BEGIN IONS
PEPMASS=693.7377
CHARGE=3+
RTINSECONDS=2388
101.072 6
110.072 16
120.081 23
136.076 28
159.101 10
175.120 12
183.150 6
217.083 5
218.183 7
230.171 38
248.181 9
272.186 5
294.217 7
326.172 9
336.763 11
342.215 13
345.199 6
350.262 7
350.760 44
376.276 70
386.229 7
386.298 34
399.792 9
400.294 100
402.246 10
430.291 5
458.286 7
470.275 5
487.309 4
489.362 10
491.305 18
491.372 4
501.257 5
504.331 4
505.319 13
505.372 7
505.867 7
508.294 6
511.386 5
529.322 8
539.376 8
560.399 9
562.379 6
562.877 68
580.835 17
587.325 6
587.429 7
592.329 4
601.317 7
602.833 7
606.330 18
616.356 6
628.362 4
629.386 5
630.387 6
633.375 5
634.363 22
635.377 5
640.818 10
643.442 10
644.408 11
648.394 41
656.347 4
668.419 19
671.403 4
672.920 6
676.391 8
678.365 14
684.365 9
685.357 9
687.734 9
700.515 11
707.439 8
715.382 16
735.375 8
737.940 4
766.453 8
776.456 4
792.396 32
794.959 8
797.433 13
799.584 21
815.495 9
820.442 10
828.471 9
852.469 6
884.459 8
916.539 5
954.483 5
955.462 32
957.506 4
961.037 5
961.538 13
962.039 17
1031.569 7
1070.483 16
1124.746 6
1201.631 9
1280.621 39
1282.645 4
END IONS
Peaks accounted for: 376.28 y(1) +K(+229.16), 491.31 y(2) +D, 606.33 y(3) +D, 735.38 y(4) +E, 792.40 y(5) +G, 955.46 y(6) +Y, 1070.48 y(7) +D, 1280.62 y(9) +PL, 640.82 y(9)^2+, 587.43 b(1) +(+229.16)-K(+229.16), 294.22 b(1)^2+, 700.52 b(2) +L, 350.76 b(2)^2+, 799.58 b(3) +V, 400.29 b(3)^2+, 1124.75 b(6) +PLD, 562.88 b(6)^2+, 644.41 b(7)^2+ +Y, 672.92 b(8)^2+ +G, 794.96 b(10)^2+ +ED, 852.47 b(11)^2+ +D, 687.73 prec-H2O^3+, 326.17 internal PLD, 136.08 imm(Y), 230.17 tag ion
ID: (+229.16)-K(+229.16)LVPLDYGEDDK(+229.16)
P(correct): 99%
Alternatives: n/a
Calculated mass: 2078.1868 Da; Precursor error: +2.1 ppm; Share of listed intensity explained: 48%; Backbone bonds with an ion: 10 of 11

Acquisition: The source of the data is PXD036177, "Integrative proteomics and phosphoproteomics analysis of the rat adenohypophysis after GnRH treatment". Sample: Rattus norvegicus. Digestion protease: trypsin. Acquired on Q Exactive HF with HCD.